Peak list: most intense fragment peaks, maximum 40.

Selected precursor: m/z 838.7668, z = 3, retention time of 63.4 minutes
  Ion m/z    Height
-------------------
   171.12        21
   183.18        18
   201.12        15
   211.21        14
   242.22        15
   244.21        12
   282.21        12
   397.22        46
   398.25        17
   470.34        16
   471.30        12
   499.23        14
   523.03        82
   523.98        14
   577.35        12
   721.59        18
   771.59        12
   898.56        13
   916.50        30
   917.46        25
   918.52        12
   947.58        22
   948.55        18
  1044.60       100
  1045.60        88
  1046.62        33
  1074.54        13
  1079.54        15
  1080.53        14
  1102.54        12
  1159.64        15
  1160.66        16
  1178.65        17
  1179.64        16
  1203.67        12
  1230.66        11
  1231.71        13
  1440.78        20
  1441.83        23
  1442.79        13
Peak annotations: 947.58 is y8+, 1044.60 is y9+, 523.03 is y9++, 1159.64 is y10+, 1230.66 is y11+, 1440.78 is y13+, 771.59 is y14++, 171.12 is b2+, 242.22 is b3+, 499.23 is b5+, 1074.54 is b10+, 577.35 is b11-H2O++
Likeliest peptide: GLAEQQAQFTPLADPPDIEFAKK [90%]
Error: -0.6 ppm | Intensity explained: 38% | Bonds covered: 9 of 22 | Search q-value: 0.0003 | Protein: Nebulin (NEB, P20929) | Organism: Homo sapiens

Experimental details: The analysed material came from Homo sapiens. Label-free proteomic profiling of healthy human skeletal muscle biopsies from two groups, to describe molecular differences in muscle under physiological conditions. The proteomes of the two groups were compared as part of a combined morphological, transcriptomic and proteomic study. The sample was digested using trypsin. Instrument: Orbitrap Fusion Lumos; fragmentation: HCD. Low-resolution MS/MS; allow 0.5 m/z on fragment masses.